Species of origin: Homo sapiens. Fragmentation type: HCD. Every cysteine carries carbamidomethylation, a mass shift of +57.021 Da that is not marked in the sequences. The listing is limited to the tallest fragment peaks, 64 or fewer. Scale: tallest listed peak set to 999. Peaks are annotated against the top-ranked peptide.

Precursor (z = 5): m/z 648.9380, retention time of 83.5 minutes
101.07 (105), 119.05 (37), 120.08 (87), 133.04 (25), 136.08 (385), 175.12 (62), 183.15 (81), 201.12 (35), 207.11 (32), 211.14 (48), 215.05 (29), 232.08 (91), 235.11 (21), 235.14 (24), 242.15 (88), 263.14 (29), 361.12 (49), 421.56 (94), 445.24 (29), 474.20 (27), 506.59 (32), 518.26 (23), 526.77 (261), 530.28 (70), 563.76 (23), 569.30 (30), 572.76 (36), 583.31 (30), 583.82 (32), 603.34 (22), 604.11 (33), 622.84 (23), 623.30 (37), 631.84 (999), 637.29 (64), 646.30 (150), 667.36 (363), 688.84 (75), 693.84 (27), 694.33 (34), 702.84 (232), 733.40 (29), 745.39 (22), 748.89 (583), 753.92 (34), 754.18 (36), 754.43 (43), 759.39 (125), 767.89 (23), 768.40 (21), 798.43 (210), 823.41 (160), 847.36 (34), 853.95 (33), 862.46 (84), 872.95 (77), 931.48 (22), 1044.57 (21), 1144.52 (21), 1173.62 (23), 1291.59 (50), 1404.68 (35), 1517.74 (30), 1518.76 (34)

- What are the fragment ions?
  imm Q (101.07), imm F (120.08), imm C(cam) (133.04), imm Y (136.08), y1 (175.12), internal PL-CO (183.15), internal LS (201.12), internal SF-CO (207.11), internal PL (211.14), b2 (232.08), internal SF (235.11), internal VY-CO (235.14), internal LQ (242.15), internal VY (263.14), b3 (361.12), y11^3+ (421.56), y12^3+ (445.24), b4 (474.20), y9-NH3^2+ (518.26), y9^2+ (526.77), y4 (530.28), b10-H2O^2+ (563.76), b10^2+ (572.76), y10^2+ (583.31), y10^2+ M+1 (583.82), y11-H2O^2+ (622.84), y11^2+ (631.84), b11-H2O^2+ (637.29), b11^2+ (646.30), y12^2+ (667.36), b12-H2O^2+ (693.84), b12-NH3^2+ (694.33), b12^2+ (702.84), y13^2+ (748.89), b13^2+ (759.39), y14^2+ (798.43), b14^2+ (823.41), b7 (847.36), y15-NH3^2+ (853.95), y15^2+ (862.46), b15^2+ (872.95), b10 (1144.52), b11 (1291.59), b12 (1404.68)

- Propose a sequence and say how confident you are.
  ACELCGRPLSFLLQVYAPLPGRPDAFHR, probability 99%

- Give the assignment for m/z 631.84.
  What appears at m/z 631.84 is y11^2+, namely the last 11 residues (PLPGRPDAFHR), charge 2+.